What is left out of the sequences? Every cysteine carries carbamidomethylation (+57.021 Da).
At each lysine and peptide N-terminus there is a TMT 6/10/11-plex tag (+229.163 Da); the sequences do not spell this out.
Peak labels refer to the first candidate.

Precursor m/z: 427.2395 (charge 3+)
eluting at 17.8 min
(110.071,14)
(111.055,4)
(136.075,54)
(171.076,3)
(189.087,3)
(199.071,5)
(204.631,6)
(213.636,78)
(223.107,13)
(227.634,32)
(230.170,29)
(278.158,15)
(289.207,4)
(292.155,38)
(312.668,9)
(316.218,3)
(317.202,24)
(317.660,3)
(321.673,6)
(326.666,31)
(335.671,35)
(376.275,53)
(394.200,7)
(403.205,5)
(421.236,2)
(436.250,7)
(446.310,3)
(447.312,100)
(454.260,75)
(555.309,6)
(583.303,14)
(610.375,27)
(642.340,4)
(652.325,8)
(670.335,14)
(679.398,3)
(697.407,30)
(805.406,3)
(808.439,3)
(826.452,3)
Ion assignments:
immonium H	110.071
immonium Y	136.075
b2++	227.634
whole tag	230.170
a1	289.207
b3++	292.155
b1	317.202
b4-H2O++	326.666
b4++	335.671
y1	376.275
precursor-H2O+++	421.236
b2-H2O	436.250
y2	447.312
b2	454.260
a3	555.309
b3	583.303
y3	610.375
a4	642.340
b4-H2O	652.325
b4	670.335
y4-H2O	679.398
y4	697.407
y5-H2O	808.439
y5	826.452
Proposed peptide: SHESYAK 99%
Modifications: only the fixed ones | Error: -0.6 ppm | Cleavages seen: 6 of 6 | Protein's organism: Mus musculus | Stretches of unproven order: none

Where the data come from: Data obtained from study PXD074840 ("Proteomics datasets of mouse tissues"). The sample material stems from Mus musculus. Sample conditions: strain: C57BL/6N; sex: male and female mixed in TMT set. Digestion enzyme: trypsin. Fragment spectra were generated by HCD and measured on Orbitrap Exploris 240.